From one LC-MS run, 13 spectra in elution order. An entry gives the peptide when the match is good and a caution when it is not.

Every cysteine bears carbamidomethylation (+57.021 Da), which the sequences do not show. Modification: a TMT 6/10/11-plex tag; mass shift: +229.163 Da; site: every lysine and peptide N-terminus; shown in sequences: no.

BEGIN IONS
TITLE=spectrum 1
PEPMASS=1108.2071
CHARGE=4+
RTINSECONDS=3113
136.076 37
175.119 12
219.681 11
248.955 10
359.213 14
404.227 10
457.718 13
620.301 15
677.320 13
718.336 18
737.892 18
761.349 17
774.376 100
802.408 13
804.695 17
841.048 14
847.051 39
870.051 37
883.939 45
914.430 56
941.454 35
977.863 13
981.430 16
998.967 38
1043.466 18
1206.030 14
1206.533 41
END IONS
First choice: EYGSQEGKHEYDDSS(+79.97)EEQSAEDSYEAS(+79.97)PGSETQR
Reliability: 0.25
Other possibilities: EYGSQEGKHEYDDSSEEQSAEDS(+79.97)YEAS(+79.97)PGSETQR - 0.25; EYGSQEGKHEYDDSSEEQS(+79.97)AEDSYEAS(+79.97)PGSETQR - 0.25; EYGSQEGKHEYDDS(+79.97)SEEQSAEDSYEAS(+79.97)PGSETQR - 0.15
The doubt is over which residue is modified.
Species: Mus musculus; Observed mass: 4428.799 Da
Interpreted peaks, assuming the first:
136.076 → imm. Y
175.119 → y1
359.213 → b1
404.227 → y3
457.718 → y9-98^2+
620.301 → y5
677.320 → y6
737.892 → b9^2+
774.376 → y7
802.408 → b10^2+
883.939 → b11^2+
914.430 → y9-98
941.454 → b12^2+
998.967 → b13^2+
1043.466 → y10-98
1206.030 → b17-98^2+
1206.533 → y11-98

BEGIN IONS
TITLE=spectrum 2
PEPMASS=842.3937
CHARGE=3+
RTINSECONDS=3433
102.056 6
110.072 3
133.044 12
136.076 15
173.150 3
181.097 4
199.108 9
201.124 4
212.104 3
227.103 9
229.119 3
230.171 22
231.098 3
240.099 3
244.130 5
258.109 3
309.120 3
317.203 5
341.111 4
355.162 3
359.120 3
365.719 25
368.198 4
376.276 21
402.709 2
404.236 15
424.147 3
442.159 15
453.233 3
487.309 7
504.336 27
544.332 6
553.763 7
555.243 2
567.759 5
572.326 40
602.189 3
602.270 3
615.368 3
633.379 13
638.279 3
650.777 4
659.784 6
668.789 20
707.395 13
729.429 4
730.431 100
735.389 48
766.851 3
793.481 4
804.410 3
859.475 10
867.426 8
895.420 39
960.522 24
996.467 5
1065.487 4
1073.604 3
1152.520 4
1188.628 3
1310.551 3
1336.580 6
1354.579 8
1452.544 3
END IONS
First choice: SSPAYCTS(+79.97)SSDITEPEQK
Reliability: 0.60
Other possibilities: SSPAYCTSS(+79.97)SDITEPEQK - 0.25; SSPAYCTSSS(+79.97)DITEPEQK - 0.15
The doubt is over which residue is modified.
Species: Mus musculus; Observed mass: 2524.159 Da
Interpreted peaks, assuming the first:
102.056 → imm. E
133.044 → imm. C(cam)
136.076 → imm. Y
199.108 → internal EP-28
201.124 → internal DI-28
227.103 → internal EP
229.119 → internal DI
230.171 → whole tag
231.098 → internal TE
240.099 → internal EQ-18
258.109 → internal EQ
317.203 → b1
355.162 → internal PEQ
365.719 → y4^2+
376.276 → y1
404.236 → b2
487.309 → y2-17
504.336 → y2
544.332 → a4
572.326 → b4
615.368 → y3-18
633.379 → y3
707.395 → a5
730.431 → y4
735.389 → b5
859.475 → y5
867.426 → a6
895.420 → b6
960.522 → y6
996.467 → b7
1065.487 → b8-98
1073.604 → y7
1152.520 → b9-98
1188.628 → y8
1354.579 → b11-98

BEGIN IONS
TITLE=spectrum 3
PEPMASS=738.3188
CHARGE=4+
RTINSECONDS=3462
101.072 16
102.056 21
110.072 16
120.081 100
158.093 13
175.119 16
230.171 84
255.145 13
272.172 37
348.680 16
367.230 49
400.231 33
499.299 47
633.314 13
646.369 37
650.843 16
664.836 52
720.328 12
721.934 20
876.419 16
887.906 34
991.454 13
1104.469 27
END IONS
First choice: HEAEDCKFS(+79.97)DDSDDDFVQPR
Reliability: 0.70
Other possibilities: HEAEDCKFSDDS(+79.97)DDDFVQPR - 0.25
The doubt is over which residue is modified.
Species: Mus musculus; Observed mass: 2949.246 Da
Interpreted peaks, assuming the first:
101.072 → imm. Q
102.056 → imm. E
110.072 → imm. H
120.081 → imm. F
158.093 → y1-17
175.119 → y1
230.171 → whole tag
255.145 → y2-17
272.172 → y2
348.680 → b4^2+
367.230 → b1
400.231 → y3
499.299 → y4
646.369 → y5
664.836 → b7^2+
876.419 → y7
887.906 → b11-98^2+
991.454 → y8

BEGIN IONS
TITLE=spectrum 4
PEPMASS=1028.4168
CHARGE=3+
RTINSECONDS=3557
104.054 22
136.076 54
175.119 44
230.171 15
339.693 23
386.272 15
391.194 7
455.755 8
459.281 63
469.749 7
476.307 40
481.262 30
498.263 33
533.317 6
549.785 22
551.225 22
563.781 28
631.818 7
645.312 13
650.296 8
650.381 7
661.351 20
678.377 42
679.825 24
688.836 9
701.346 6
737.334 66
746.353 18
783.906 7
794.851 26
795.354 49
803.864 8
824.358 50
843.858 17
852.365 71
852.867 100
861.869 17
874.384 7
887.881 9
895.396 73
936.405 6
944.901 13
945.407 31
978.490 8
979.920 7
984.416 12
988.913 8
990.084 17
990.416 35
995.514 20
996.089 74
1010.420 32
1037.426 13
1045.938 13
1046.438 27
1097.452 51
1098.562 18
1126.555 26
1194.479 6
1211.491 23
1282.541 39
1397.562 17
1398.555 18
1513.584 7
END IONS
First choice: RYEPYGMYS(+79.97)DDDANSDASSVCSER
Reliability: 0.99
Other possibilities: -
Modified residues: phosphorylation on S9; Formula: C120[13C]4H185N33[15N]O52PS2; Monoisotopic mass: 3082.2161 Da; Species: Mus musculus; Observed mass: 3082.229 Da
Interpreted peaks:
104.054 → imm. M
136.076 → imm. Y
175.119 → y1
230.171 → whole tag
339.693 → b3^2+
386.272 → b1
391.194 → y3
469.749 → b5^2+
498.263 → b6^2+
551.225 → y4
563.781 → b7^2+
645.312 → b8^2+
650.296 → y5
650.381 → a3
661.351 → b3-17
678.377 → b3
679.825 → b9-98^2+
737.334 → y6
794.851 → b11-98^2+
795.354 → b11-98^2+ 13C
824.358 → y7
852.365 → b12-98^2+
852.867 → b12-98^2+ 13C
887.881 → b13-98^2+
895.396 → y8
944.901 → b14-98^2+
978.490 → b6-17
995.514 → b6
1010.420 → y9
1045.938 → b16-98^2+
1046.438 → b16-98^2+ 13C
1097.452 → y10
1098.562 → a7
1126.555 → b7
1194.479 → y11-17
1211.491 → y11
1282.541 → y12
1397.562 → y13
1398.555 → y13 13C

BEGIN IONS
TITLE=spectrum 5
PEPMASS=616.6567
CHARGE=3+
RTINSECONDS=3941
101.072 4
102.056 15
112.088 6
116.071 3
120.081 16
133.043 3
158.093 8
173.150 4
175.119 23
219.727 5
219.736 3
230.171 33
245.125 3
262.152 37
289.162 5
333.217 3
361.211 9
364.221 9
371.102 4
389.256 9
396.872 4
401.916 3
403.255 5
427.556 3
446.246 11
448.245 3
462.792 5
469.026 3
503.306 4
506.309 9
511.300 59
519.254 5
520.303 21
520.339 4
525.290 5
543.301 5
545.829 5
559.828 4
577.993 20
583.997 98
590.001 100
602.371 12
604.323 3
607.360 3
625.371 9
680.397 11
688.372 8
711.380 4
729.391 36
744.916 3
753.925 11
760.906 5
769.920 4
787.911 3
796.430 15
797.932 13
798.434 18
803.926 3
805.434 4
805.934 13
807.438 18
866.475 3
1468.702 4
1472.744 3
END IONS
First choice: MSKFS(+79.97)PIQESR
Reliability: 0.99
Other possibilities: -
Modified residues: phosphorylation on S5; Formula: C72[13C]8H133N18[15N]2O25PS; Monoisotopic mass: 1846.9418 Da; Species: Mus musculus; Observed mass: 1846.948 Da
Interpreted peaks:
101.072 → imm. Q
102.056 → imm. E
112.088 → imm. R-17
120.081 → imm. F
158.093 → y1-17
175.119 → y1
230.171 → whole tag
245.125 → y2-17
262.152 → y2
333.217 → a1
361.211 → b1
403.255 → b3^2+
448.245 → b2
511.300 → b5-98^2+
519.254 → y4
559.828 → b6-98^2+
583.997 → precursor-98^3+
680.397 → b8-98^2+
711.380 → y6-18
729.391 → y6
744.916 → b9-98^2+

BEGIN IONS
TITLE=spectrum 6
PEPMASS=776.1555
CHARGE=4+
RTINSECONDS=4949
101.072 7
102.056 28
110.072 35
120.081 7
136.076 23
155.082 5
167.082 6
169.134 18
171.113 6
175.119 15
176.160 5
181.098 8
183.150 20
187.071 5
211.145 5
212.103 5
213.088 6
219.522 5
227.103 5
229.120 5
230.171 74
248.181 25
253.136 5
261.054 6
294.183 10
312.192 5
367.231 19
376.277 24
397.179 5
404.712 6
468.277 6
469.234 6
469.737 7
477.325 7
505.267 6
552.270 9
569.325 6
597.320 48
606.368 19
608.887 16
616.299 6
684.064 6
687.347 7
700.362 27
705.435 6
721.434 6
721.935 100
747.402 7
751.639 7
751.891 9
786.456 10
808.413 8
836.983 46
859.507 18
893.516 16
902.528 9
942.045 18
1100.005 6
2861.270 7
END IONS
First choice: HTEPNETT(+79.97)PLTEPEKGPVETK
Reliability: 0.70
Other possibilities: HTEPNET(+79.97)TPLTEPEKGPVETK - 0.30
The doubt is over which residue is modified.
Species: Mus musculus; Observed mass: 3100.593 Da
Interpreted peaks, assuming the first:
102.056 → imm. E
110.072 → imm. H
155.082 → internal GP
183.150 → internal PL-28
211.145 → internal PL
212.103 → internal PN
227.103 → internal EP
229.120 → internal VE
230.171 → whole tag
294.183 → internal PLT-18
312.192 → internal PLT
367.231 → b1
376.277 → y1
404.712 → b5^2+
468.277 → b2
469.234 → b6^2+
477.325 → y2
569.325 → a3
597.320 → b3
606.368 → y3
608.887 → y7^2+
705.435 → y4
721.935 → y9^2+
786.456 → y10^2+
808.413 → b5
836.983 → y11^2+
859.507 → y6
893.516 → y12^2+
942.045 → y13^2+

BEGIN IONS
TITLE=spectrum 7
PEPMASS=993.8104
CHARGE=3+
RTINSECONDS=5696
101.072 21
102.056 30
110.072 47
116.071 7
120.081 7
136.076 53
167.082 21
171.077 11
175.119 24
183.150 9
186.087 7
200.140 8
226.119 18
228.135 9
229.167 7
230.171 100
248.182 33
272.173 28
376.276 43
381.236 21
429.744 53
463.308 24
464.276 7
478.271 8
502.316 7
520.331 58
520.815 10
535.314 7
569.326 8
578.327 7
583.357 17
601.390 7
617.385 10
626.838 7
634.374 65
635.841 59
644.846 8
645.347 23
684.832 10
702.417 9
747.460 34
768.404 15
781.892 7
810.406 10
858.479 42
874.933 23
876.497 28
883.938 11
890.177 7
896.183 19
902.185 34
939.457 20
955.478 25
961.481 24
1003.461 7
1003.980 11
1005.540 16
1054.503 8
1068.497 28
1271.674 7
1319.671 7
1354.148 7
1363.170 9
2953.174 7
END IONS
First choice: RQQFS(+79.97)PLSDYEGQEEELNGSK
Reliability: 0.99
Other possibilities: -
Modified residues: phosphorylation on S5; Formula: C119[13C]8H198N31[15N]2O47P; Monoisotopic mass: 2978.4065 Da; Species: Mus musculus; Observed mass: 2978.409 Da
Interpreted peaks:
101.072 → imm. Q
102.056 → imm. E
120.081 → imm. F
136.076 → imm. Y
186.087 → internal GQ
200.140 → internal LN-28
228.135 → internal LN
230.171 → whole tag
376.276 → y1
429.744 → b5-98^2+
463.308 → y2
478.271 → b6-98^2+
502.316 → y3-18
520.331 → y3
578.327 → b8-98^2+
634.374 → y4
635.841 → b9-98^2+
684.832 → b9^2+
747.460 → y5
781.892 → b11-98^2+
810.406 → b12-98^2+
858.479 → b5-98
876.497 → y6
1003.980 → y16-17^2+
1005.540 → y7
1319.671 → y10

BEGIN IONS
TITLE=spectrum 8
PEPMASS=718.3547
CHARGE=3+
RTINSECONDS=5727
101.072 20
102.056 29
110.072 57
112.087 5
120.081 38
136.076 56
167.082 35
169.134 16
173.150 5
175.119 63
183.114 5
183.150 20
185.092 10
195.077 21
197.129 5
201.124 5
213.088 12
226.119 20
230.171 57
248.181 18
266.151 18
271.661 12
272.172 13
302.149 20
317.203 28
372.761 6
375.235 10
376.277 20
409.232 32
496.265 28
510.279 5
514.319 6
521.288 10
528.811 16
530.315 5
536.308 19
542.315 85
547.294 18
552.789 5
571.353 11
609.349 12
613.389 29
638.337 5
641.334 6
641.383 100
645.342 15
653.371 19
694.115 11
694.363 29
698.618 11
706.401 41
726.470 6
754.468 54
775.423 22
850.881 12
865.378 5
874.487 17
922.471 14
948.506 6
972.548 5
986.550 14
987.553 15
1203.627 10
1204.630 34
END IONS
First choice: SPQVLYS(+79.97)PVS(+79.97)PLSPHR
Reliability: 0.95
Other possibilities: -
Modified residues: phosphorylation on S7 and phosphorylation on S10; Formula: C88[13C]4H148N23[15N]O31P2; Monoisotopic mass: 2152.0322 Da; Species: Mus musculus; Observed mass: 2152.042 Da
Interpreted peaks:
101.072 → imm. Q
110.072 → imm. H
112.087 → imm. R-17
136.076 → imm. Y
167.082 → internal SP-18
169.134 → internal PV-28
175.119 → y1
183.114 → internal LS-18
185.092 → internal SP
197.129 → internal PV
201.124 → internal LS
226.119 → internal PQ
230.171 → whole tag
317.203 → b1
409.232 → y3
496.265 → y4
514.319 → a3
542.315 → b3
609.349 → y5
613.389 → a4
641.383 → b4
706.401 → y6
726.470 → a5
754.468 → b5
775.423 → y7-98
874.487 → y8-98
986.550 → b7-98
987.553 → b7-98 13C

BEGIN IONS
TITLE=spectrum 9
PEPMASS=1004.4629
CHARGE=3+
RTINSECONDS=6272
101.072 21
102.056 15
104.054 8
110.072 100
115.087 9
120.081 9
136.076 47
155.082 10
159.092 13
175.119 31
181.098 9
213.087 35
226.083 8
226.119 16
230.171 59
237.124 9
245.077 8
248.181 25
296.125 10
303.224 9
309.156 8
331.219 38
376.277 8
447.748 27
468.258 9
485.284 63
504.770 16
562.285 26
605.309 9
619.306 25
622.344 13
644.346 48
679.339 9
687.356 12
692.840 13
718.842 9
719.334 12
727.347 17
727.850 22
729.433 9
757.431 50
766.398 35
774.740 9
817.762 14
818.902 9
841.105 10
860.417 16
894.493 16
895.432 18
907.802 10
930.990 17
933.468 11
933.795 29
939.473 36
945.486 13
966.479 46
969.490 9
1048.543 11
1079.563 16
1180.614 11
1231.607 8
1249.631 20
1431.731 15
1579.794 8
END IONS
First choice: TPSELHNDNFS(+79.97)LS(+79.97)TIAEGSHPNVR
Reliability: 0.90
Other possibilities: TPSELHNDNFS(+79.97)LST(+79.97)IAEGSHPNVR - 0.10
The doubt is over which residue is modified.
Modified residues: phosphorylation on S11 and phosphorylation on S13; Formula: C119[13C]4H194N35[15N]O48P2; Monoisotopic mass: 3010.3426 Da; Species: Mus musculus; Observed mass: 3010.367 Da
Interpreted peaks, assuming the first:
102.056 → imm. E
110.072 → imm. H
120.081 → imm. F
175.119 → y1
230.171 → whole tag
303.224 → a1
331.219 → b1
447.748 → b6^2+
468.258 → y4-17
485.284 → y4
504.770 → b7^2+
562.285 → b8^2+
619.306 → b9^2+
622.344 → y5
644.346 → b4
692.840 → b10^2+
727.347 → b11-98^2+
727.850 → b11-98^2+ 13C
729.433 → a5
757.431 → b5
766.398 → y7
894.493 → b6
966.479 → y9
1079.563 → y10
1180.614 → y11
1249.631 → y12-98

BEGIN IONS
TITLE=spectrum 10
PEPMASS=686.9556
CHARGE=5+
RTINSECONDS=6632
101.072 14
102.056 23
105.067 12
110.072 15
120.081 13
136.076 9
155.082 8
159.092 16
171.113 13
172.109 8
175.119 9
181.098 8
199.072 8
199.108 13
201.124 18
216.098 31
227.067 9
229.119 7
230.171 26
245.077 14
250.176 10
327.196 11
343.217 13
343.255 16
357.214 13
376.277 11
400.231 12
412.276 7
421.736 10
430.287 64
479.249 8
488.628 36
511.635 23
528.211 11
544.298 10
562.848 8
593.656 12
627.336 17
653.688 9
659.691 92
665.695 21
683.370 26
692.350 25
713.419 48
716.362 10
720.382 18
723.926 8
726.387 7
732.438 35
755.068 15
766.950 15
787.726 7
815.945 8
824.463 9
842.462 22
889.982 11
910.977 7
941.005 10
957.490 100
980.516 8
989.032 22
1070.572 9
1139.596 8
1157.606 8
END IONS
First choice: LSPWEDLSQAPTMDS(+79.97)PLEKNPRPAGR
Reliability: 0.99
Other possibilities: -
Modified residues: phosphorylation on S15; Formula: C141[13C]8H239N38[15N]2O48PS; Monoisotopic mass: 3429.7158 Da; Species: Mus musculus; Observed mass: 3429.742 Da
Interpreted peaks:
101.072 → imm. Q
102.056 → imm. E
159.092 → imm. W
171.113 → internal PT-28
175.119 → y1
181.098 → internal PT-18
199.108 → internal PT
201.124 → internal LS
216.098 → internal SQ
227.067 → internal ED-18
229.119 → internal DL
230.171 → whole tag
245.077 → internal ED
327.196 → y6^2+
343.255 → b1
400.231 → y4
412.276 → b2-18
430.287 → b2
488.628 → y11^3+
528.211 → internal PWED
544.298 → y12^3+
562.848 → y8^2+
692.350 → y16^3+
713.419 → b4
723.926 → y11-17^2+
732.438 → y11^2+
766.950 → y12-98^2+
787.726 → y19^3+
842.462 → b5
889.982 → y14-98^2+
957.490 → b6
989.032 → y16-98^2+
1070.572 → b7
1139.596 → b8-18
1157.606 → b8

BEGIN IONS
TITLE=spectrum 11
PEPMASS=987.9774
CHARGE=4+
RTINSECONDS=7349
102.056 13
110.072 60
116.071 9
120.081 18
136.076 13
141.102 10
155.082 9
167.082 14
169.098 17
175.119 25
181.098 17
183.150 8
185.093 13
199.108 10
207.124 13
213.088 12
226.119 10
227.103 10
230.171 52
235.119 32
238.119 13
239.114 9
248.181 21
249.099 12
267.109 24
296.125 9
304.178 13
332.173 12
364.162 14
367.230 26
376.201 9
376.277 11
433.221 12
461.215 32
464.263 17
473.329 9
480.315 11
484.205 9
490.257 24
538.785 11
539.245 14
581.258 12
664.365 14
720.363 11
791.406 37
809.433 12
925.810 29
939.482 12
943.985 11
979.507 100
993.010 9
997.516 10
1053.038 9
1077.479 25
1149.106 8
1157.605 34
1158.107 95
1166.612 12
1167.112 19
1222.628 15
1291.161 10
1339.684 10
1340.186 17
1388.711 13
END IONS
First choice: HLS(+79.97)DSLDPPHEPLFAGPDRNPYLLS(+79.97)PTEAFAR
Reliability: 0.60
Other possibilities: HLSDS(+79.97)LDPPHEPLFAGPDRNPYLLS(+79.97)PTEAFAR - 0.30
The doubt is over which residue is modified.
Species: Mus musculus; Observed mass: 3947.880 Da
Interpreted peaks, assuming the first:
102.056 → imm. E
110.072 → imm. H
120.081 → imm. F
136.076 → imm. Y
175.119 → y1
226.119 → internal AGP
230.171 → whole tag
332.173 → internal PPH
364.162 → internal PHE
367.230 → b1
376.201 → y3-17
461.215 → internal PPHE
464.263 → y4
480.315 → b2
490.257 → b7-98^2+
538.785 → b8-98^2+
539.245 → b7^2+
664.365 → b4-98
720.363 → b11-98^2+
791.406 → y7
979.507 → b7-98
1077.479 → b7
1157.605 → y21-98^2+

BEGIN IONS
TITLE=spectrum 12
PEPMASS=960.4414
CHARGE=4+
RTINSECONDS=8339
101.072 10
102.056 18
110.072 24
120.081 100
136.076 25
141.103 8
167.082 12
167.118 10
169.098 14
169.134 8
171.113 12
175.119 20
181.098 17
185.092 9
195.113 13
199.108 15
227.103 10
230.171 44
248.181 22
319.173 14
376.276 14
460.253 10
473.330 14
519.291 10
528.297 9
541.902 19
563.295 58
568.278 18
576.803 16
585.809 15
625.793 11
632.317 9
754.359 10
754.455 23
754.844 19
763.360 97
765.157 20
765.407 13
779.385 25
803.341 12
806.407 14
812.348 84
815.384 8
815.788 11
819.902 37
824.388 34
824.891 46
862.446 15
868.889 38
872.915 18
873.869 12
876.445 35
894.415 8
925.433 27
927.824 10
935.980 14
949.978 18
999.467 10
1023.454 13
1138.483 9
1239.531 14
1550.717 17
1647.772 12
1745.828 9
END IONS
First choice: ERRT(+79.97)PADDEEDILFPPPTLTDEDFS(+79.97)PFGSR
Reliability: 0.99
Other possibilities: -
Modified residues: phosphorylation on T4 and phosphorylation on S25; Formula: C159[13C]4H247N40[15N]O62P2; Monoisotopic mass: 3837.7015 Da; Species: Mus musculus; Observed mass: 3837.736 Da
Interpreted peaks:
102.056 → imm. E
120.081 → imm. F
141.103 → internal PA-28
167.118 → internal PP-28
169.098 → internal PA
171.113 → internal PT-28
175.119 → y1
181.098 → internal PT-18
195.113 → internal PP
199.108 → internal PT
230.171 → whole tag
319.173 → y3
519.291 → b7-98^2+
541.902 → b11^3+
563.295 → y5
568.278 → b7^2+
576.803 → b8-98^2+
625.793 → b8^2+
632.317 → y6-98
754.455 → b4-98
763.360 → b17^3+
779.385 → y7-98
803.341 → b11-18^2+
812.348 → b11^2+
819.902 → b12-98^2+
824.388 → y15-98^2+
824.891 → y15-98^2+ 13C
868.889 → b12^2+
872.915 → y16-98^2+
876.445 → b13-98^2+
894.415 → y8-98
925.433 → b13^2+
949.978 → b14-98^2+
1023.454 → y9-98
1138.483 → y10-98
1239.531 → y11-98
1550.717 → y14-98
1647.772 → y15-98

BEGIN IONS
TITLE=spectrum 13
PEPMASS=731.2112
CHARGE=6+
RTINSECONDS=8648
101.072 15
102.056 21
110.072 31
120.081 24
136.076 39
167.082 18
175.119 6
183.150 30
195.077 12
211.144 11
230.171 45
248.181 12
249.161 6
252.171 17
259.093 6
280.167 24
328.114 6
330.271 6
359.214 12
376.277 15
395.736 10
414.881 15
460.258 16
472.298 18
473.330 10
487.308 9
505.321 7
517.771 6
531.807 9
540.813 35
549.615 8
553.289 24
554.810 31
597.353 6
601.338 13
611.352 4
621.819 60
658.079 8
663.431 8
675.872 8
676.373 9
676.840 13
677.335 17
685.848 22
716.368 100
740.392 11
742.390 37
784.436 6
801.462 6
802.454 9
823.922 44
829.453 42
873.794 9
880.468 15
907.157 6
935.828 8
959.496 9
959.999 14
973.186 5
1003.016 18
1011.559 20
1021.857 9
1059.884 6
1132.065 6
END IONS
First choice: ELEDLLS(+79.97)PLEESVKEQSGTIYLQHADEEREK
Reliability: 0.99
Other possibilities: -
Modified residues: phosphorylation on S7; Formula: C179[13C]12H309N43[15N]3O68P; Monoisotopic mass: 4381.2187 Da; Species: Mus musculus; Observed mass: 4381.224 Da
Interpreted peaks:
101.072 → imm. Q
102.056 → imm. E
110.072 → imm. H
136.076 → imm. Y
183.150 → internal PL-28
211.144 → internal PL
230.171 → whole tag
259.093 → internal EE
359.214 → b1
376.277 → y1
395.736 → y4^2+
414.881 → y8^3+
460.258 → y5^2+
472.298 → b2
487.308 → y2-18
505.321 → y2
517.771 → y6^2+
549.615 → y11^3+
553.289 → y7^2+
601.338 → b3
621.819 → y8^2+
676.840 → y9-18^2+
677.335 → y9-17^2+
685.848 → y9^2+
716.368 → b4
742.390 → y10^2+
801.462 → a5
823.922 → y11^2+
829.453 → b5
873.794 → y18^3+
880.468 → y12^2+
935.828 → y20^3+
959.496 → y14^2+
959.999 → y14^2+ 13C
1003.016 → y15^2+
1011.559 → b7-98
1021.857 → y22^3+

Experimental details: The sample is from Mus musculus. Experimental condition: method: TMT labelled, phosphopeptide enrichment, LC-MS/MS. Digestion enzyme: trypsin. Dissociation method: HCD.